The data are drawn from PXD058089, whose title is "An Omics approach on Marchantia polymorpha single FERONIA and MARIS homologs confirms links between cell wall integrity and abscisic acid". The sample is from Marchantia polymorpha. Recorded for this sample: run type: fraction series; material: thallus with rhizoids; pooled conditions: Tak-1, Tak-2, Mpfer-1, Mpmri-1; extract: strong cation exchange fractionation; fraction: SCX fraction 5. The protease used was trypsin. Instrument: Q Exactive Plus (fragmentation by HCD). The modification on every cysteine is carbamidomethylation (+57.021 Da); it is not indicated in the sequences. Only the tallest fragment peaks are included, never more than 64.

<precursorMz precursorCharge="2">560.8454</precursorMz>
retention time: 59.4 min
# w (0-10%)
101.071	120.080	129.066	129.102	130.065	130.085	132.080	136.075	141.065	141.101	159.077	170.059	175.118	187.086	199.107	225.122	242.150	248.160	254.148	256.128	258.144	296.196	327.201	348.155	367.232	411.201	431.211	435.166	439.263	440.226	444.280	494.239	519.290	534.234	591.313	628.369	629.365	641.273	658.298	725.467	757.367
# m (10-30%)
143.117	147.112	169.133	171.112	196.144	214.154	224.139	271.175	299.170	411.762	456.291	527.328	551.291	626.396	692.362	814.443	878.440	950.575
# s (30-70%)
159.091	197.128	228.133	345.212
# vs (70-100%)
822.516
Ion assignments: 175.118 y1, 456.291 y4, 527.328 y5, 626.396 y6, 725.467 y7, 822.516 y8, 411.762 y8^2, 950.575 y10, 171.112 b2, 228.133 b3, 299.170 b4, 439.263 y4-NH3, 143.117 a2, 271.175 a4, 101.071 internal GA-CO, 129.066 internal GA, 169.133 internal PV-CO, 197.128 internal PV, 296.196 internal PVV, 367.232 internal APVV
Sequence: AVGAPVVAPIAR
Posterior probability: 99%
Modifications: none
Cleavages seen: 8 of 11
Measured neutral mass: 1119.676 Da